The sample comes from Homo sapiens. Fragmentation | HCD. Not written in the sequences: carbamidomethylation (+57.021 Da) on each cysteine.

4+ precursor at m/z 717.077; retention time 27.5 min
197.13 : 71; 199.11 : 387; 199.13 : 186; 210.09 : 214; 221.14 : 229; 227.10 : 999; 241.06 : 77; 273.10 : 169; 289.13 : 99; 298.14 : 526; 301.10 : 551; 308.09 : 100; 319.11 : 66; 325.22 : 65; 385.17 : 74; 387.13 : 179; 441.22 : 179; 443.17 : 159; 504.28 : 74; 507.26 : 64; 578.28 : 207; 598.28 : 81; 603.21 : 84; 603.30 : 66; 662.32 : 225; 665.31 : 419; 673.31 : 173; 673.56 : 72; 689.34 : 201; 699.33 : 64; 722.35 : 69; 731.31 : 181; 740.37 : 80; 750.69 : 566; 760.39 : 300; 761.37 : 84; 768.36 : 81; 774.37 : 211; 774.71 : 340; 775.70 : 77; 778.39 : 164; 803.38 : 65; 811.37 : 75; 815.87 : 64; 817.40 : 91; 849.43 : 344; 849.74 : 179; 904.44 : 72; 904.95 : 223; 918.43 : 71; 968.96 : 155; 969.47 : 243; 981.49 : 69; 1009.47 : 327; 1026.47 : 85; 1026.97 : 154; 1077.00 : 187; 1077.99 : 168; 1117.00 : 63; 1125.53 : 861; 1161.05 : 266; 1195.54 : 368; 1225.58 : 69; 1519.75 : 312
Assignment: GTCPEAPTDECKPVKWCALSHHER - confident, 99%
Modifications: only the fixed ones; Molecular formula: C120H185N37O39S3; Observed mass: 2864.279 Da
Matched peaks: [(441.22, "y3"), (578.28, "y4"), (665.31, "y5"), (778.39, "y6"), (849.43, "y7"), (1009.47, "y8"), (1195.54, "y9"), (598.28, "y9 2+"), (662.32, "y10 2+"), (1519.75, "y12"), (760.39, "y12 2+"), (507.26, "y12 3+"), (904.44, "y14 2+"), (603.30, "y14 3+"), (968.96, "y15 2+"), (1026.47, "y16 2+"), (1077.00, "y17 2+"), (1125.53, "y18 2+"), (750.69, "y18 3+"), (1161.05, "y19 2+"), (774.37, "y19 3+"), (1225.58, "y20 2+"), (817.40, "y20 3+"), (849.74, "y21 3+"), (319.11, "b3"), (761.37, "y6-NH3"), (1117.00, "y18-NH3 2+"), (301.10, "b3-H2O"), (197.13, "PV internal"), (199.11, "PT internal"), (227.10, "PE internal"), (289.13, "CK internal"), (298.14, "PEA internal"), (325.22, "KPV internal"), (385.17, "APTD internal"), (387.13, "CPE internal"), (443.17, "PTDE internal"), (603.21, "PTDEC internal"), (731.31, "PTDECK internal"), (774.71, "y19 3+ 13C"), (969.47, "y15 2+ 13C"), (1026.97, "y16 2+ 13C")]